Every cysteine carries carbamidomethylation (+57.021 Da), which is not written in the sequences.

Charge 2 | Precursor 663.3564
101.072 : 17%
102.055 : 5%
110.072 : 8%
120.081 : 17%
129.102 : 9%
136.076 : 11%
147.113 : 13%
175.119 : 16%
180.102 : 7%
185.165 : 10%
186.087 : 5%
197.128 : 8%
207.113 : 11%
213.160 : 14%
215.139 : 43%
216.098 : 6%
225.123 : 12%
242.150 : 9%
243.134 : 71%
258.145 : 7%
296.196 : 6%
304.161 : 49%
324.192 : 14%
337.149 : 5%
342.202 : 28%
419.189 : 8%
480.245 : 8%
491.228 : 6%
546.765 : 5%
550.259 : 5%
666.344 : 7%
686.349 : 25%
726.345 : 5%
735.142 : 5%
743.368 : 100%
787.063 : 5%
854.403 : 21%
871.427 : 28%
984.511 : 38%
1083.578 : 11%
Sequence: ELVLQGPAVDER (0.99)
Modifications: none | Monoisotopic mass: 1324.6987 Da | Cleavages seen: 8 of 11 | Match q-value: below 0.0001 | Measured neutral mass: 1324.698 Da | Stretches of unproven order: E1-L2, P7-V9
Fragment matches: [(743.368, "y7+"), (243.134, "b2+"), (304.161, "y2+"), (215.139, "a2+"), (984.511, "y9+"), (342.202, "b3+"), (871.427, "y8+"), (686.349, "y6+"), (854.403, "y8-NH3+"), (101.072, "imm Q"), (175.119, "y1+"), (213.160, "int LV"), (324.192, "b3-H2O+"), (225.123, "b2-H2O+"), (1083.578, "y10+"), (185.165, "int LV-CO"), (242.150, "int LQ"), (419.189, "y3+"), (102.055, "a1+"), (726.345, "y7-NH3+"), (186.087, "int QG")]

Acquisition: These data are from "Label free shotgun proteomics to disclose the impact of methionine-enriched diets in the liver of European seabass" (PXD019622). The origin of the sample is Dicentrarchus labrax. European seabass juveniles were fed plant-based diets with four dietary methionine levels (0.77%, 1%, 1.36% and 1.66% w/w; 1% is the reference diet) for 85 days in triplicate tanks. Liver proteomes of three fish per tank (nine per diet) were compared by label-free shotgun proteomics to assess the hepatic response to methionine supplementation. Experimental condition: material: liver; time: 85 days of feeding. Peptides were produced with trypsin as the protease. Instrument: Q Exactive.